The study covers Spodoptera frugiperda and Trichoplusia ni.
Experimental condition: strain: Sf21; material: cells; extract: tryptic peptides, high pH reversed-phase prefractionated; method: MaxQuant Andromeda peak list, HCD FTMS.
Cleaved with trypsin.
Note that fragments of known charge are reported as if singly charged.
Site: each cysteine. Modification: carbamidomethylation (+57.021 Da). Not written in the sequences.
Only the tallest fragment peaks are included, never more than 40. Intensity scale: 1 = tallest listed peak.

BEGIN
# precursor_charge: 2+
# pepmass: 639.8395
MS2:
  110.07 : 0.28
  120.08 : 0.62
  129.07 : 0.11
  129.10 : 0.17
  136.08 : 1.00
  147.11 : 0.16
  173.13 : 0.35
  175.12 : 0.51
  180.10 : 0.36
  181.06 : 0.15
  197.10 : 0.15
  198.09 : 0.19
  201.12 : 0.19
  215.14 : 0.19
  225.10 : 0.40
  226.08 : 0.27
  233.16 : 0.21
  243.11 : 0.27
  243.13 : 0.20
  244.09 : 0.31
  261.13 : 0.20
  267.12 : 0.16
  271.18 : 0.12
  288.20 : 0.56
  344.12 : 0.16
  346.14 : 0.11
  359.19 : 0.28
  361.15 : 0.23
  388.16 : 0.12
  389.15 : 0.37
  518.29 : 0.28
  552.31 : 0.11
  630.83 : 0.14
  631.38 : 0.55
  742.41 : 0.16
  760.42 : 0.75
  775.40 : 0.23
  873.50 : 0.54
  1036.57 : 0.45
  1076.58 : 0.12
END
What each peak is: imm(Y) at 136.08 | y6 at 760.42 | y2 at 288.20 | y5 at 631.38 | y7 at 873.50 | y1 at 175.12 | y8 at 1036.57 | b2-18 at 225.10 | b3-17 at 389.15 | y4 at 518.29 | b2 at 243.11 | b2-17 at 226.08 | int(LE) at 243.13 | int(LT) at 215.14 | y6-18 at 742.41 | p-18^2 at 630.83 | y2-17 at 271.18 | b3-18 at 388.16
Proposed peptides:
1) QNYLELTELR (secure)
Mods: none | Elemental formula: C56H91N15O19 | Monoisotopic mass: 1277.6616 Da | Error: +2.3 ppm | Intensity explained: 59% | Stretches of unproven order: Q1-N2, T7-E8